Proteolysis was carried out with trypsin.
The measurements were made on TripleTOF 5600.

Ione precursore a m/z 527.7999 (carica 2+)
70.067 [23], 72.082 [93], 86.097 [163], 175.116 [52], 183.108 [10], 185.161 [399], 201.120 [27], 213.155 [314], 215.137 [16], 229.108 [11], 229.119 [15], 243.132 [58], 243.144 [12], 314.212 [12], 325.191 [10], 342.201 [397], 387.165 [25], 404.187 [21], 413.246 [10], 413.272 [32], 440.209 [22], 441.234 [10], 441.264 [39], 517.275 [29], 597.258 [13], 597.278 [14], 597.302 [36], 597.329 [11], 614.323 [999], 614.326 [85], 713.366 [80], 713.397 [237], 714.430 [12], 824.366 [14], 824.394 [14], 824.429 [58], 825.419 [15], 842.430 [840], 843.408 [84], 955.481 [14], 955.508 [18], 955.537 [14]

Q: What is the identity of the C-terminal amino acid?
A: Arginine, i.e. R.

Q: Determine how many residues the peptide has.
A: Its length is 9 residues.

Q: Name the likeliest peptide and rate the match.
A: VIEVPLNDR (prob. 0.99)

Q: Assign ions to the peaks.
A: imm(P) 70.067, imm(V) 72.082, imm(L/I) 86.097, y1 175.116, a2 185.161, int. EV-CO 201.120, b2 213.155, int. IE-CO 215.137, int. EV 229.119, int. IE 243.132, a3 314.212, int. PLN 325.191, b3 342.201, y3-NH3 387.165, y3 404.187, a4 413.272, int. PLND 440.209, b4 441.264, y4 517.275, y5-NH3 597.302, y5 614.326, y6 713.397, y7-H2O 824.429, y7-NH3 825.419, y7 842.430, y8 955.508

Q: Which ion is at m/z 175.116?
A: m/z 175.116 is labelled y1, which refers to the last residue (R), charge 1+.

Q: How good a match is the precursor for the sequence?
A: Theoretical m/z = 527.7982, thus error = +3.2 ppm.